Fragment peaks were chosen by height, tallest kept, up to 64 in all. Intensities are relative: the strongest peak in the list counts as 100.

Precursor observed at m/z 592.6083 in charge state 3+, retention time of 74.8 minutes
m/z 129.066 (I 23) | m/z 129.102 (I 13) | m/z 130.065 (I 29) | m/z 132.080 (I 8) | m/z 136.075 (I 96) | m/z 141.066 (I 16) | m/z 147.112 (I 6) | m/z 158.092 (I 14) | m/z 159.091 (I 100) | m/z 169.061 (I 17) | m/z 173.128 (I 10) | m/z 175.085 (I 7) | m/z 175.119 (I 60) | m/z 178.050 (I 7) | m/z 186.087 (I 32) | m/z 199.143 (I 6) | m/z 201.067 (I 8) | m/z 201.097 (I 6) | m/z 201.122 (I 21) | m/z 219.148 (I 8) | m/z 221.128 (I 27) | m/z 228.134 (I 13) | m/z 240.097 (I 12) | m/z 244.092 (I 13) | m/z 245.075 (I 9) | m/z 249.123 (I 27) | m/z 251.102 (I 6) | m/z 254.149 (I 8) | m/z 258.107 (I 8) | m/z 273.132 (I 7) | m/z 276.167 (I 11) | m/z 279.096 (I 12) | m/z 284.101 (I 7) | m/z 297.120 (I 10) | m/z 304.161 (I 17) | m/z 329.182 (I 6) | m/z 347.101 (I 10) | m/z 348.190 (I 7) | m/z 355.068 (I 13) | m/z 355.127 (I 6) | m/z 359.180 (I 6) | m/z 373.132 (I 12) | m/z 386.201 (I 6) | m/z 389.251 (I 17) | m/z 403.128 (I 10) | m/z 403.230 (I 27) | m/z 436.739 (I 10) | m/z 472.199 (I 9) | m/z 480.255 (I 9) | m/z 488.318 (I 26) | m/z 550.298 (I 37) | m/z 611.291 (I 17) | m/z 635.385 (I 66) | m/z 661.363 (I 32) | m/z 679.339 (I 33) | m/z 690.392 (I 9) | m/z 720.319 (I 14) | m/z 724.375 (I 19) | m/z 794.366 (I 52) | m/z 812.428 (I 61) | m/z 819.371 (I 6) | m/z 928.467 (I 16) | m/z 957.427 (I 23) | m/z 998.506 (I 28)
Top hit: TFVQEDVYDEFVER, 99%
Modified residues: none
Elemental formula: C80H114N18O28
Monoisotopic mass: 1774.8050 Da
Error: -1.1 ppm
Matched intensity: 37%
Bonds covered: 10 of 13
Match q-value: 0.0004
Source protein: Aldehyde dehydrogenase, mitochondrial (Aldh2, P11884)
Species: Rattus norvegicus
Precursor neutral mass: 1774.803 Da
Order taken from the database: T1-F2, Q4-D6
Labelled peaks: imm(Y) at 136.075 | y1 at 175.119 | y6 at 794.366 | y4 at 550.298 | y5 at 679.339 | y3 at 403.230 | a2 at 221.128 | b2 at 249.123 | y7 at 957.427 | y2 at 304.161 | b6 at 720.319 | y1-NH3 at 158.092 | int(QED) at 373.132 | int(VQED) at 472.199 | b3 at 348.190 | y3-NH3 at 386.201

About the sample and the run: Source organism: Rattus norvegicus. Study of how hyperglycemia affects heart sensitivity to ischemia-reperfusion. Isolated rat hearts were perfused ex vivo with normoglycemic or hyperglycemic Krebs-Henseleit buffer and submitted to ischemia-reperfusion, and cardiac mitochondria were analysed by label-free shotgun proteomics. Sample conditions: material: cardiac mitochondria; treatment: ex vivo ischemia-reperfusion; medium: hyperglycemic Krebs-Henseleit buffer. Proteins were digested with trypsin. Spectra were acquired on Q Exactive HF.